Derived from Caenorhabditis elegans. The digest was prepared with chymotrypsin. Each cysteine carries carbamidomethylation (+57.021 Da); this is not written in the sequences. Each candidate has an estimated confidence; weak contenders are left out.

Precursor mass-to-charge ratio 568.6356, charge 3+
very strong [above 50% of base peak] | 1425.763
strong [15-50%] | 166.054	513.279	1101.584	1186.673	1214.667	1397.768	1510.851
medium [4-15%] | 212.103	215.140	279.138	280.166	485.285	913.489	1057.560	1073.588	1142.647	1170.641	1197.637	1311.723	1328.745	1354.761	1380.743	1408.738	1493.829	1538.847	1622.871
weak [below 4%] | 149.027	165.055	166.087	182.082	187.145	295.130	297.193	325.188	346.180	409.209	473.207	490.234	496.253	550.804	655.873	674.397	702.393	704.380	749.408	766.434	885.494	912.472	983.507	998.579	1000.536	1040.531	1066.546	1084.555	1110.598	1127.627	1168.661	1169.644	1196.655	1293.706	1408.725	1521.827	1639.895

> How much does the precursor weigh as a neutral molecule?
By the relation M = (m/z − 1.00728) × 3, M is 1702.885 Da.

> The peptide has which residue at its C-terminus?
Methionine (M)

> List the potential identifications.
RLNEPRYATLPNIM(ox)
Estimated confidence: 99%

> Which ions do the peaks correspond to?
y1 +M(ox) (166.054) | y2 +I (279.138) | y4 +PN (490.234) | b4 (513.279) | b6 +PR (766.434) | b8 +YA (1000.536) | b9 +T (1101.584) | b10 +L (1214.667) | b11 +P (1311.723) | b12 +N (1425.763) | b13 +I (1538.847) | y2-CH4SO (215.140) | y4-NH3 (473.207) | y10-CH4SO (1127.627) | b4-NH3 (496.253) | b6-NH3 (749.408) | b7-NH3 (912.472) | b8-NH3 (983.507) | b9-NH3 (1084.555) | b10-H2O (1196.655) | b10-NH3 (1197.637) | b11-H2O (1293.706) | b12-NH3 (1408.738) | b12-H2O(2+) (704.380) | b13-NH3 (1521.827) | a4 (485.285) | a9 (1073.588) | a10 (1186.673) | a12 (1397.768) | a13 (1510.851) | internal-PN (212.103) | internal-LPN (325.188) | internal-PRYATL (702.393)

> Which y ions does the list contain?
y1, y2 and y4.

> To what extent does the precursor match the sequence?
The m/z calculates to 568.6348, so the error is +1.5 ppm.

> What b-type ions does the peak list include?
b4, b6, b8, b9, b10, b11, b12 and b13.

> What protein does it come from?
Electron transfer flavoprotein subunit beta (etfb-1, Q9TXI4), residues 184 to 197.